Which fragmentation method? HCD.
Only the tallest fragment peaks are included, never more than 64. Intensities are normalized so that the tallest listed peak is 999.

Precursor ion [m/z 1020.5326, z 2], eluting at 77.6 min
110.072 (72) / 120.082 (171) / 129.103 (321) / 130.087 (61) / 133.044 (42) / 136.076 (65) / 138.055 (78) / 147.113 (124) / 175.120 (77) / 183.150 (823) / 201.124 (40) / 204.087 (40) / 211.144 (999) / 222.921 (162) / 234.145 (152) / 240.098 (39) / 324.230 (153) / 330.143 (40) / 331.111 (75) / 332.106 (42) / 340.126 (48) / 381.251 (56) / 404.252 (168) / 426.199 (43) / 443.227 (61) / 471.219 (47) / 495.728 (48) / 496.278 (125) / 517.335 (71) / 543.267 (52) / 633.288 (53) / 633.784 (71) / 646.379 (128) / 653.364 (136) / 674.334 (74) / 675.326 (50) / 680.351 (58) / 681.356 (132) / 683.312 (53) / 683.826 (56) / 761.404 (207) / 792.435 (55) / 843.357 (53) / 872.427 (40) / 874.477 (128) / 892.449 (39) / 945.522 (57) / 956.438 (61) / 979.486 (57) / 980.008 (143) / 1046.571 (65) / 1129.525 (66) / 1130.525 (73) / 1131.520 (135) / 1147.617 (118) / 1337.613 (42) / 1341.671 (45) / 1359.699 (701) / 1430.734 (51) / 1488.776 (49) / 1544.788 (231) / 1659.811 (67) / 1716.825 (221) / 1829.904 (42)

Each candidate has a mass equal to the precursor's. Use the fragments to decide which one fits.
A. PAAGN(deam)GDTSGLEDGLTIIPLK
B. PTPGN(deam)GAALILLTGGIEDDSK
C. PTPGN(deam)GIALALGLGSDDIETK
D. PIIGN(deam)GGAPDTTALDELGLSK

The answer is D. Matching b and y ions: 1 for A, 2 for B, 1 for C and 22 for D.

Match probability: 0.99
Marked peaks:
y1 147.113
y2 234.145
y4 404.252
y5 517.335
y6 646.379
y7 761.404
y8 874.477
y9 945.522
y10 1046.571
y11 1147.617
y13 1359.699
y13^2+ 680.351
y14 1430.734
y16 1544.788
y17 1659.811
y18 1716.825
y19 1829.904
b2 211.144
b3 324.230
b4 381.251
b5 496.278
b8 681.356
y1-18 129.103
y1-17 130.087
y13-18 1341.671
a2 183.150
a8 653.364
internal LS 201.124